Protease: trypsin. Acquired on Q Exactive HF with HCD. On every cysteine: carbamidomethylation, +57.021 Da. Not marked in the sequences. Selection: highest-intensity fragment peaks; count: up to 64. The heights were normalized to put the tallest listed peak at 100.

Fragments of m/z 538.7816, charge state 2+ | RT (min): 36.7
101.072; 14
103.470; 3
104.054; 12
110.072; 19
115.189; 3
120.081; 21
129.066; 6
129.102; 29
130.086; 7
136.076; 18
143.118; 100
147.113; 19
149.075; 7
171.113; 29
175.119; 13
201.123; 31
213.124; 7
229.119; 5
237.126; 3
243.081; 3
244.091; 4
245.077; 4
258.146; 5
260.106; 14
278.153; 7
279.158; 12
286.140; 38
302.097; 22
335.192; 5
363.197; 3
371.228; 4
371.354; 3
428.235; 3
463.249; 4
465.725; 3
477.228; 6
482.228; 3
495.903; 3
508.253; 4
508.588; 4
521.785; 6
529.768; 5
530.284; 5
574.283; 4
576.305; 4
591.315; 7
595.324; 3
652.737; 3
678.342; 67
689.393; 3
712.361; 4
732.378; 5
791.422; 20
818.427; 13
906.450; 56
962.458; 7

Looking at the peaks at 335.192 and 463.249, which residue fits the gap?
Gap: 128.057 | Match: glutamine (Q) | Residue mass: 128.059

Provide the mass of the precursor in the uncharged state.
1075.549 Da, calculated as (m/z − 1.00728) × 2.

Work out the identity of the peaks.
147.113 = y1; 335.192 = y3; 463.249 = y4; 591.315 = y5; 678.342 = y6; 791.422 = y7; 906.450 = y8; 171.113 = b2; 286.140 = b3; 129.102 = y1-H2O; 130.086 = y1-NH3; 574.283 = y5-NH3; 143.118 = a2; 258.146 = a3; 529.768 = precursor-H2O(2+); 201.123 = internal IS; 229.119 = internal ID; 101.072 = imm Q

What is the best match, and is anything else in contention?
1. GIDISQQTSK (confidence 0.99)